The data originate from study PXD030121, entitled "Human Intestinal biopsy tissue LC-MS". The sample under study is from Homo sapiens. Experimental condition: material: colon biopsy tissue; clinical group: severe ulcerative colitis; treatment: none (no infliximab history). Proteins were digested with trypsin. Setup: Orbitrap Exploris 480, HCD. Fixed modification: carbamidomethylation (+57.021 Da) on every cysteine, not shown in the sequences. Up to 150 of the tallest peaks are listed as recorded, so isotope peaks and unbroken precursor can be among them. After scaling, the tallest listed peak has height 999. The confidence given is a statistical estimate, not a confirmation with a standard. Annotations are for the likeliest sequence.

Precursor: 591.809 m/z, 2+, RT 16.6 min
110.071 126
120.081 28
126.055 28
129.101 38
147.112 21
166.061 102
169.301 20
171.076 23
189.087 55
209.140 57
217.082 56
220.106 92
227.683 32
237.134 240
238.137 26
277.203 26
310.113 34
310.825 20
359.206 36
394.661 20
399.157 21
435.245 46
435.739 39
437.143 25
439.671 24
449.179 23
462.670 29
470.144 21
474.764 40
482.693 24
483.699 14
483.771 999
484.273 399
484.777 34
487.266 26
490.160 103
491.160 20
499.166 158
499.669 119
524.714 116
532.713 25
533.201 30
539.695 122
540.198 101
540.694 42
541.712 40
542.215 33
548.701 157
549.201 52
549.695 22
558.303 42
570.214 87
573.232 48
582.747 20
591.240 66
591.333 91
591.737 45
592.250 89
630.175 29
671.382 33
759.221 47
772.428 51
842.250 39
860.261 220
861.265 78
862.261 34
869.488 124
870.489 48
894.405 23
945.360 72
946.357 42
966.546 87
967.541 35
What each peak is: 359.21 [y3]; 487.27 [y4]; 558.30 [y5]; 671.38 [y6]; 772.43 [y7]; 869.49 [y8]; 435.25 [y8++]; 966.55 [y9]; 483.77 [y9++]; 217.08 [b2]; 474.76 [y9-H2O++]; 189.09 [a2]; 484.27 [y9++ isotope]; 484.78 [y9++ 2nd isotope]; 870.49 [y8 isotope]; 967.54 [y9 isotope]
First choice: SEPPTLAQPSR [0.99]
PTMs: none | Molecular formula: C50H83N15O18 | Theoretical neutral mass: 1181.6041 Da | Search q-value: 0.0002 | Measured neutral mass: 1181.603 Da | Residues whose order the peaks leave open: S1-E2, P9-R11